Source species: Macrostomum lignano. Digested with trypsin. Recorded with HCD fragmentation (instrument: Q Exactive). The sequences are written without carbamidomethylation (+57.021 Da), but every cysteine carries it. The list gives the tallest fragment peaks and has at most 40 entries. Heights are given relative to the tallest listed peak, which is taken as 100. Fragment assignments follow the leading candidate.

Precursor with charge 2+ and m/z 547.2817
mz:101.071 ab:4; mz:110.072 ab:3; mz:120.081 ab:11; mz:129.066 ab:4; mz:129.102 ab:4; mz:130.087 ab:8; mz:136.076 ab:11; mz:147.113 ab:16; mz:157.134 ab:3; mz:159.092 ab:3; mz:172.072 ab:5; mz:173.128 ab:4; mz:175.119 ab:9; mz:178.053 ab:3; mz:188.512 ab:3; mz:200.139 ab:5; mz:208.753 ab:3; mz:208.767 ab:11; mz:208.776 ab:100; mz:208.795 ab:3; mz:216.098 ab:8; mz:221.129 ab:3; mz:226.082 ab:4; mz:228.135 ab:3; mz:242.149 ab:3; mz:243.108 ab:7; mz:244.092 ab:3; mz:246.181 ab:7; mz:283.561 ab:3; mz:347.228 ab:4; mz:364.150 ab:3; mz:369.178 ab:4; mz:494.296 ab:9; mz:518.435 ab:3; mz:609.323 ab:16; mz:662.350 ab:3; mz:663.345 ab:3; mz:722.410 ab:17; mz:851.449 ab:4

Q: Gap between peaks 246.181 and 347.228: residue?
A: The observed gap, 101.047, agrees with the residue mass of threonine (T), 101.048.

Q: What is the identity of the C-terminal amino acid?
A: Lysine (K)

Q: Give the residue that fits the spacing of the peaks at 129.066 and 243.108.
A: The two peaks differ by 114.042; this matches asparagine (N), residue mass 114.043.

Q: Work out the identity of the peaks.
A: 101.07 -> a2+, 120.08 -> imm F, 129.07 -> b2+, 129.10 -> y1-H2O+, 130.09 -> y1-NH3+, 147.11 -> y1+, 226.08 -> b3-NH3+, 243.11 -> b3+, 246.18 -> y2+, 347.23 -> y3+, 364.15 -> internal DFT, 494.30 -> y4+, 609.32 -> y5+, 722.41 -> y6+, 851.45 -> y7+

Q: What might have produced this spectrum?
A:
1. AGNELDFTVK: 99%

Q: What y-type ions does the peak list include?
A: y1, y2, y3, y4, y5, y6 and y7.

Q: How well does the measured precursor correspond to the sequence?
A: The theoretical value, m/z 547.2798, yields a relative error of +3.4 ppm.

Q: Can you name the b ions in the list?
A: b2 and b3.